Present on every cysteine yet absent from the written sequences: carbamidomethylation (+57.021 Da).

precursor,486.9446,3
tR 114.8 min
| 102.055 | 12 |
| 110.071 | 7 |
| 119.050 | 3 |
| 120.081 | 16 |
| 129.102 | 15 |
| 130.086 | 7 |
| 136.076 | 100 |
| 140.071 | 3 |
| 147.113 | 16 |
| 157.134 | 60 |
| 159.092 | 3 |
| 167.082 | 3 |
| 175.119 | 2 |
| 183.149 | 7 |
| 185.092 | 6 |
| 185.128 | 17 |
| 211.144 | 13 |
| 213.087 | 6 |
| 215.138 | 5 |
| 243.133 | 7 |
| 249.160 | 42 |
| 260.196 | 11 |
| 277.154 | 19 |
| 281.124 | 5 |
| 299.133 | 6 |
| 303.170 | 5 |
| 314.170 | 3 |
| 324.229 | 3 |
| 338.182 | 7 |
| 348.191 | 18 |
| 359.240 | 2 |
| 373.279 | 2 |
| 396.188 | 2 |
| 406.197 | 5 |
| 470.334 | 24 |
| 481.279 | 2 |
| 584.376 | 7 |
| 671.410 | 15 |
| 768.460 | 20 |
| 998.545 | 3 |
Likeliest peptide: ALYLETPSNPLLK
Confidence in the match: 99%
Formula: C68H111N15O20; Error: -0.7 ppm; Measured neutral mass: 1457.812 Da; Residues whose order the peaks leave open: A1-L2, E5-T6
Peak labels: 102.055 immonium E, 129.102 y1-H2O, 130.086 y1-NH3, 136.076 immonium Y, 147.113 y1, 157.134 a2, 167.082 internal-PS-H2O, 183.149 internal-PL-CO, 185.092 internal-PS, 185.128 b2, 211.144 internal-PL, 215.138 internal-LE-CO, 243.133 internal-LE, 249.160 internal-LY-CO, 260.196 y2, 277.154 internal-LY, 281.124 internal-PSN-H2O, 299.133 internal-PSN, 324.229 internal-PLL, 348.191 b3, 373.279 y3, 396.188 internal-PSNP, 406.197 internal-YLE, 470.334 y4, 584.376 y5, 671.410 y6, 768.460 y7, 998.545 y9

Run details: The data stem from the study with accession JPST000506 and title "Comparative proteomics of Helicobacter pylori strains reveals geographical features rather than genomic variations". The sample: organism: Helicobacter pylori. The proteins underwent trypsin digestion.